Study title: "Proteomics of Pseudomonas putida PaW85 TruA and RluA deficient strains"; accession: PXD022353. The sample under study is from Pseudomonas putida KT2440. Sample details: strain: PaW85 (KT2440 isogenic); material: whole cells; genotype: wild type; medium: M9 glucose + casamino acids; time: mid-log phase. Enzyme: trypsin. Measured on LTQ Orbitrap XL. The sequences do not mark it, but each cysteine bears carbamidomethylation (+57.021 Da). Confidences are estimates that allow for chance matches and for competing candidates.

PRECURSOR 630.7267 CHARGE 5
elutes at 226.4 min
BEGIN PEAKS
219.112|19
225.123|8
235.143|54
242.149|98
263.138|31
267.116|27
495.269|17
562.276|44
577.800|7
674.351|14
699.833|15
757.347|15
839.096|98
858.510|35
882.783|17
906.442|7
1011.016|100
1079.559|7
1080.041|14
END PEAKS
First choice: LQVYMPFLHPLLALDDEHRAIDLGCGR (probable, 90%)
Modifications: only the fixed ones; Elemental formula: C141H221N39O39S2; Calculated monoisotopic mass: 3148.5950 Da; Cleavages seen: 9 of 26; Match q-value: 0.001; Taxon: Pseudomonas putida
Identified fragments: 225.12 b2-NH3, 235.14 int VY-CO, 242.15 b2, 263.14 int VY, 495.27 int PFLH, 562.28 y5, 577.80 y10++, 674.35 y18+++, 699.83 y12++, 757.35 y13++, 839.10 y22+++, 882.78 y23+++, 1011.02 y18++, 1079.56 y19++